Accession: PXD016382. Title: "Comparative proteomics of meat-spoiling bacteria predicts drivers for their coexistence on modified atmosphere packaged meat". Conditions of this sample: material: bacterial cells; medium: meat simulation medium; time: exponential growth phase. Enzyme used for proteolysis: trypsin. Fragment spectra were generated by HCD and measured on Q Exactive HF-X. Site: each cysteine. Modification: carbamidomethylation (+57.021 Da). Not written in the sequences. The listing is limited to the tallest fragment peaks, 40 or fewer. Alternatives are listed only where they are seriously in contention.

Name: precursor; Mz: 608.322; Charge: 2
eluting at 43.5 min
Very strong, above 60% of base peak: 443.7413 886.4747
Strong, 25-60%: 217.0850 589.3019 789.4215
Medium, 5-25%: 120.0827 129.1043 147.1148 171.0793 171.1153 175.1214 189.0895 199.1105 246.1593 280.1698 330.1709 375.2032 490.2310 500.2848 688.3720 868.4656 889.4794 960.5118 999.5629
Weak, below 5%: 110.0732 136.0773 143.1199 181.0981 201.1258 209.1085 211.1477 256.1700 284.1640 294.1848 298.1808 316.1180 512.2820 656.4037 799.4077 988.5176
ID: TDLPTVVDEAR
Probability: 99%
Mods: none
Chemical formula: C51H86N14O20
Theoretical neutral mass: 1214.6143 Da
Matched intensity: 83%
Species: Brochothrix thermosphacta
Order taken from the database: T1-D2
Interpreted peaks:
171.12,int. PT-CO
175.12,y1
181.10,int. PT-H2O
189.09,a2
199.11,int. PT
201.13,int. TV
211.15,int. LP
217.09,b2
246.16,y2
280.17,int. PTV-H2O
298.18,int. PTV
316.12,int. DEA
330.17,b3
375.20,y3
443.74,y8++
490.23,y4
500.28,y9++
512.28,int. PTVVD
589.30,y5
688.37,y6
789.42,y7
868.47,y8-H2O
886.47,y8
999.56,y9